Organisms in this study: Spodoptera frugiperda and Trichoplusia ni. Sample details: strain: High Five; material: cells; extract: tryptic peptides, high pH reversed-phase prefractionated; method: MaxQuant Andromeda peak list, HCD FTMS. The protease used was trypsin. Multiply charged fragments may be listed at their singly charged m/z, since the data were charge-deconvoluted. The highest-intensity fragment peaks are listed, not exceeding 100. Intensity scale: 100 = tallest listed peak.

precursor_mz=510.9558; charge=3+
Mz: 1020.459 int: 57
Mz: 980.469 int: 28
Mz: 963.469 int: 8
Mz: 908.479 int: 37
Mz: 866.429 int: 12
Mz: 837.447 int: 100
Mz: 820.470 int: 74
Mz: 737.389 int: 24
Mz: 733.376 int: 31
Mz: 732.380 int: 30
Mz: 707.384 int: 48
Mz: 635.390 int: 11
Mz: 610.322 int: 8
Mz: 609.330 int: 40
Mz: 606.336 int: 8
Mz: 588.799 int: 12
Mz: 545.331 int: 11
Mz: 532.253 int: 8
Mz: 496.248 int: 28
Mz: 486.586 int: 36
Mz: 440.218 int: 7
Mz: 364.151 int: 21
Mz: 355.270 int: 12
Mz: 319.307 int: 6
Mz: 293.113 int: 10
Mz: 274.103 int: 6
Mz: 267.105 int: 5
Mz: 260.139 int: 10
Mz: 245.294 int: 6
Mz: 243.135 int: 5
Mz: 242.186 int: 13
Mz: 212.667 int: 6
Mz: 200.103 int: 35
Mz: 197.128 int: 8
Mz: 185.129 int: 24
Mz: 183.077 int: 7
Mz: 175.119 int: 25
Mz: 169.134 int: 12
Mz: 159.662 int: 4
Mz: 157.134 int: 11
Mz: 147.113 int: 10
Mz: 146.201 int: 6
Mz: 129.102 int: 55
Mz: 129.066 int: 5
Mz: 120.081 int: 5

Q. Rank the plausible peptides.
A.
1. LKIPVNEQLM[Oxidation]TTK, 99%

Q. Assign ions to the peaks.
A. 129.10 [y1-H2O]; 147.11 [y1]; 169.13 [b3-H2O^2]; 242.19 [b2]; 355.27 [b3]; 496.25 [y4]; 545.33 [y5-CH4SO]; 588.80 [y10^2]; 609.33 [y5]; 737.39 [y6]; 866.43 [y7]; 980.47 [y8]

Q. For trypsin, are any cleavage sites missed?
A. missed=1; after K2.

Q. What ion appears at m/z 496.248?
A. At m/z 496.248: y4, corresponding to the last 4 residues (MTTK), charge 1+.

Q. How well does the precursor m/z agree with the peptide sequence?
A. By calculation the m/z is 510.9568, which means an error of -2.1 ppm.